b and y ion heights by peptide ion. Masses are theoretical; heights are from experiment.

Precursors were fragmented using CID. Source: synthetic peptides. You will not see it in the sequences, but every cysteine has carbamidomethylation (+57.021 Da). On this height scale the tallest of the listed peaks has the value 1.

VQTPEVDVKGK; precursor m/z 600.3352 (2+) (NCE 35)
```
    mz=204.13 | RelativeIntensity=0.029 | label=y2
    mz=228.13 | RelativeIntensity=0.221 | label=b2
    mz=323.20 | RelativeIntensity=0.001 | label=y6^2
    mz=329.18 | RelativeIntensity=0.225 | label=b3
    mz=332.23 | RelativeIntensity=0.024 | label=y3
    mz=387.72 | RelativeIntensity=0.004 | label=y7^2
    mz=426.23 | RelativeIntensity=0.003 | label=b4
    mz=431.30 | RelativeIntensity=0.096 | label=y4
    mz=436.25 | RelativeIntensity=0.038 | label=y8^2
    mz=486.77 | RelativeIntensity=0.332 | label=y9^2
    mz=498.77 | RelativeIntensity=0.003 | label=b9^2
    mz=527.28 | RelativeIntensity=0.007 | label=b10^2
    mz=546.32 | RelativeIntensity=0.053 | label=y5
    mz=550.80 | RelativeIntensity=0.058 | label=y10^2
    mz=555.28 | RelativeIntensity=0.020 | label=b5
    mz=645.39 | RelativeIntensity=0.039 | label=y6
    mz=654.35 | RelativeIntensity=0.015 | label=b6
    mz=769.37 | RelativeIntensity=0.053 | label=b7
    mz=774.44 | RelativeIntensity=0.025 | label=y7
    mz=868.44 | RelativeIntensity=0.027 | label=b8
    mz=871.49 | RelativeIntensity=1.000 | label=y8
    mz=972.54 | RelativeIntensity=0.713 | label=y9
    mz=996.54 | RelativeIntensity=0.025 | label=b9
    mz=1053.56 | RelativeIntensity=0.015 | label=b10
    mz=1100.59 | RelativeIntensity=0.002 | label=y10
```

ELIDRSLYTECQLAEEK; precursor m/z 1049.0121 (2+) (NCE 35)
```
    mz=356.22 | RelativeIntensity=0.001 | label=b3
    mz=405.20 | RelativeIntensity=0.057 | label=y3
    mz=471.24 | RelativeIntensity=0.008 | label=b4
    mz=476.24 | RelativeIntensity=0.194 | label=y4
    mz=546.29 | RelativeIntensity=0.009 | label=b9^2
    mz=554.25 | RelativeIntensity=0.015 | label=y9^2
    mz=589.32 | RelativeIntensity=0.125 | label=y5
    mz=627.35 | RelativeIntensity=0.061 | label=b5
    mz=635.78 | RelativeIntensity=0.033 | label=y10^2
    mz=692.33 | RelativeIntensity=0.005 | label=y11^2
    mz=714.38 | RelativeIntensity=0.065 | label=b6
    mz=717.38 | RelativeIntensity=0.052 | label=y6
    mz=735.84 | RelativeIntensity=0.010 | label=y12^2
    mz=754.86 | RelativeIntensity=0.043 | label=b12^2
    mz=811.40 | RelativeIntensity=0.077 | label=b13^2
    mz=813.89 | RelativeIntensity=1.000 | label=y13^2
    mz=827.46 | RelativeIntensity=0.243 | label=b7
    mz=846.92 | RelativeIntensity=0.034 | label=b14^2
    mz=871.41 | RelativeIntensity=0.109 | label=y14^2
    mz=877.41 | RelativeIntensity=0.327 | label=y7
    mz=911.44 | RelativeIntensity=0.030 | label=b15^2
    mz=927.95 | RelativeIntensity=0.096 | label=y15^2
    mz=975.96 | RelativeIntensity=0.069 | label=b16^2
    mz=984.49 | RelativeIntensity=0.439 | label=y16^2
    mz=990.53 | RelativeIntensity=0.507 | label=b8
    mz=1006.45 | RelativeIntensity=0.185 | label=y8
    mz=1091.57 | RelativeIntensity=0.193 | label=b9
    mz=1107.50 | RelativeIntensity=0.375 | label=y9
    mz=1220.62 | RelativeIntensity=0.479 | label=b10
    mz=1270.56 | RelativeIntensity=0.271 | label=y10
    mz=1380.65 | RelativeIntensity=0.108 | label=b11
    mz=1383.65 | RelativeIntensity=0.062 | label=y11
    mz=1470.68 | RelativeIntensity=0.138 | label=y12
    mz=1508.70 | RelativeIntensity=0.241 | label=b12
    mz=1621.79 | RelativeIntensity=0.355 | label=b13
    mz=1626.78 | RelativeIntensity=0.022 | label=y13
    mz=1692.83 | RelativeIntensity=0.340 | label=b14
    mz=1741.81 | RelativeIntensity=0.015 | label=y14
    mz=1821.87 | RelativeIntensity=0.410 | label=b15
    mz=1854.89 | RelativeIntensity=0.006 | label=y15
    mz=1950.91 | RelativeIntensity=0.179 | label=b16
    mz=1967.97 | RelativeIntensity=0.013 | label=y16
```

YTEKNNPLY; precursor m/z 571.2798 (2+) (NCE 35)
```
    mz=182.08 | RelativeIntensity=0.117 | label=y1
    mz=265.12 | RelativeIntensity=0.116 | label=b2
    mz=295.17 | RelativeIntensity=0.019 | label=y2
    mz=374.70 | RelativeIntensity=0.002 | label=y6^2
    mz=392.22 | RelativeIntensity=0.161 | label=y3
    mz=394.16 | RelativeIntensity=0.019 | label=b3
    mz=424.20 | RelativeIntensity=0.426 | label=b7^2
    mz=439.22 | RelativeIntensity=0.014 | label=y7^2
    mz=480.74 | RelativeIntensity=1.000 | label=b8^2
    mz=489.75 | RelativeIntensity=0.030 | label=y8^2
    mz=506.26 | RelativeIntensity=0.020 | label=y4
    mz=522.26 | RelativeIntensity=0.019 | label=b4
    mz=620.30 | RelativeIntensity=0.014 | label=y5
    mz=636.30 | RelativeIntensity=0.015 | label=b5
    mz=748.40 | RelativeIntensity=0.080 | label=y6
    mz=750.34 | RelativeIntensity=0.234 | label=b6
    mz=847.39 | RelativeIntensity=0.021 | label=b7
    mz=877.44 | RelativeIntensity=0.292 | label=y7
    mz=960.48 | RelativeIntensity=0.186 | label=b8
    mz=978.49 | RelativeIntensity=0.035 | label=y8
```

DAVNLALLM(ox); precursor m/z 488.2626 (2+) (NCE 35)
```
    mz=166.05 | RelativeIntensity=0.313 | label=y1
    mz=187.07 | RelativeIntensity=0.051 | label=b2
    mz=279.14 | RelativeIntensity=0.537 | label=y2
    mz=286.14 | RelativeIntensity=0.088 | label=b3
    mz=392.22 | RelativeIntensity=1.000 | label=y3
    mz=400.18 | RelativeIntensity=0.136 | label=b4
    mz=463.26 | RelativeIntensity=0.848 | label=y4
    mz=513.27 | RelativeIntensity=0.693 | label=b5
    mz=576.34 | RelativeIntensity=0.056 | label=y5
    mz=584.30 | RelativeIntensity=0.889 | label=b6
    mz=690.39 | RelativeIntensity=0.184 | label=y6
    mz=697.39 | RelativeIntensity=0.445 | label=b7
    mz=789.45 | RelativeIntensity=0.049 | label=y7
    mz=810.47 | RelativeIntensity=0.456 | label=b8
```

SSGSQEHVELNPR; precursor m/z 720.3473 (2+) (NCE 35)
```
    mz=232.09 | RelativeIntensity=0.007 | label=b3
    mz=272.17 | RelativeIntensity=0.210 | label=y2
    mz=319.12 | RelativeIntensity=0.024 | label=b4
    mz=357.15 | RelativeIntensity=0.001 | label=b7^2
    mz=364.21 | RelativeIntensity=0.001 | label=y6^2
    mz=386.21 | RelativeIntensity=0.257 | label=y3
    mz=432.74 | RelativeIntensity=0.068 | label=y7^2
    mz=447.18 | RelativeIntensity=0.021 | label=b5
    mz=471.20 | RelativeIntensity=0.010 | label=b9^2
    mz=497.26 | RelativeIntensity=0.024 | label=y8^2
    mz=499.30 | RelativeIntensity=0.478 | label=y4
    mz=561.29 | RelativeIntensity=0.043 | label=y9^2
    mz=576.23 | RelativeIntensity=0.069 | label=b6
    mz=584.77 | RelativeIntensity=0.004 | label=b11^2
    mz=604.80 | RelativeIntensity=0.160 | label=y10^2
    mz=628.34 | RelativeIntensity=1.000 | label=y5
    mz=633.29 | RelativeIntensity=0.539 | label=b12^2
    mz=633.32 | RelativeIntensity=0.539 | label=y11^2
    mz=676.83 | RelativeIntensity=0.154 | label=y12^2
    mz=713.28 | RelativeIntensity=0.244 | label=b7
    mz=727.41 | RelativeIntensity=0.512 | label=y6
    mz=812.35 | RelativeIntensity=0.548 | label=b8
    mz=864.47 | RelativeIntensity=0.891 | label=y7
    mz=941.40 | RelativeIntensity=0.339 | label=b9
    mz=993.51 | RelativeIntensity=0.392 | label=y8
    mz=1054.48 | RelativeIntensity=0.297 | label=b10
    mz=1121.57 | RelativeIntensity=0.071 | label=y9
    mz=1168.52 | RelativeIntensity=0.408 | label=b11
    mz=1208.60 | RelativeIntensity=0.009 | label=y10
    mz=1265.58 | RelativeIntensity=0.036 | label=b12
    mz=1265.62 | RelativeIntensity=0.036 | label=y11
```

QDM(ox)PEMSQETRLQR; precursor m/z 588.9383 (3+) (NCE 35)
```
    mz=175.12 | RelativeIntensity=0.008 | label=y1
    mz=244.09 | RelativeIntensity=0.020 | label=b2
    mz=286.68 | RelativeIntensity=0.006 | label=y4^2
    mz=303.18 | RelativeIntensity=0.006 | label=y2
    mz=337.21 | RelativeIntensity=0.069 | label=y5^2
    mz=391.13 | RelativeIntensity=0.023 | label=b3
    mz=401.73 | RelativeIntensity=0.019 | label=y6^2
    mz=416.26 | RelativeIntensity=0.008 | label=y3
    mz=465.76 | RelativeIntensity=0.044 | label=y7^2
    mz=488.18 | RelativeIntensity=0.014 | label=b4
    mz=509.28 | RelativeIntensity=0.200 | label=y8^2
    mz=572.36 | RelativeIntensity=0.029 | label=y4
    mz=574.80 | RelativeIntensity=0.133 | label=y9^2
    mz=617.22 | RelativeIntensity=0.007 | label=b5
    mz=639.32 | RelativeIntensity=0.046 | label=y10^2
    mz=673.41 | RelativeIntensity=0.005 | label=y5
    mz=675.28 | RelativeIntensity=0.005 | label=b11^2
    mz=687.84 | RelativeIntensity=1.000 | label=y11^2
    mz=748.26 | RelativeIntensity=0.005 | label=b6
    mz=761.36 | RelativeIntensity=0.143 | label=y12^2
    mz=795.85 | RelativeIntensity=0.010 | label=b13^2
    mz=802.45 | RelativeIntensity=0.007 | label=y6
    mz=818.87 | RelativeIntensity=0.023 | label=y13^2
    mz=835.30 | RelativeIntensity=0.003 | label=b7
    mz=930.51 | RelativeIntensity=0.014 | label=y7
    mz=963.35 | RelativeIntensity=0.001 | label=b8
    mz=1017.54 | RelativeIntensity=0.001 | label=y8
    mz=1092.40 | RelativeIntensity=0.002 | label=b9
```